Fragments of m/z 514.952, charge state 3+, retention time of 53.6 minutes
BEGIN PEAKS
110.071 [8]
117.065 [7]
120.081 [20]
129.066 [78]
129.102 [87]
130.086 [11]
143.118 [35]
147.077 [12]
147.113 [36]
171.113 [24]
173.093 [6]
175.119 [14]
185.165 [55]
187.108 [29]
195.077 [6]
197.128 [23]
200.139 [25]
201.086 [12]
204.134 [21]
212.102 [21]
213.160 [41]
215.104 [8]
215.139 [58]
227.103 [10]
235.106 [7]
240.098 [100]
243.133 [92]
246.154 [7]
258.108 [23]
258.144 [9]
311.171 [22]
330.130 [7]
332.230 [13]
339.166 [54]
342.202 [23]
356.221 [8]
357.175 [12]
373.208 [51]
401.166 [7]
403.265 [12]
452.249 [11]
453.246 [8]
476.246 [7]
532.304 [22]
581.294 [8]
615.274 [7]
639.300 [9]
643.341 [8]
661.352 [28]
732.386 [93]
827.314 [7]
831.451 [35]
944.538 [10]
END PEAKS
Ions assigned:
147.11  y_1
204.13  y_2
332.23  y_3
403.27  y_4
532.30  y_5
661.35  y_6
732.39  y_7
831.45  y_8
944.54  y_9
258.11  b_2
357.18  b_3
129.10  y_1-H2O
130.09  y_1-NH3
187.11  y_2-NH3
258.14  y_5-NH3(2+)
643.34  y_6-H2O
240.10  b_2-H2O
339.17  b_3-H2O
452.25  b_4-H2O
581.29  b_5-H2O
330.13  int(AEE)
342.20  int(VLE)
401.17  int(AEEA)
ID: EQVLEIVAEEAKGK
Conf.: 0.99
Alternative assignments: none found
PTMs: none
Formula: C67H115N17O24
Calculated mass: 1541.8301 Da
Share of listed intensity explained: 49%
Bonds covered: 11 of 13
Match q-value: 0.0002
Protein: N-acetylneuraminate lyase (nanA, P0A6L5)
Species: Escherichia coli
Observed mass: 1541.834 Da

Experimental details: Sample species: Escherichia coli. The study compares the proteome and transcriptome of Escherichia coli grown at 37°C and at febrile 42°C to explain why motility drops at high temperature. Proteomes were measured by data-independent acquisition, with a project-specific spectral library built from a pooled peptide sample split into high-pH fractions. Recorded for this sample: run type: fraction series; material: cells; pool: peptides of all growth temperatures (37°C and 42°C); extract: high pH reversed-phase peptide fraction. Protein digestion was performed with trypsin. Instrument for these spectra: Q Exactive.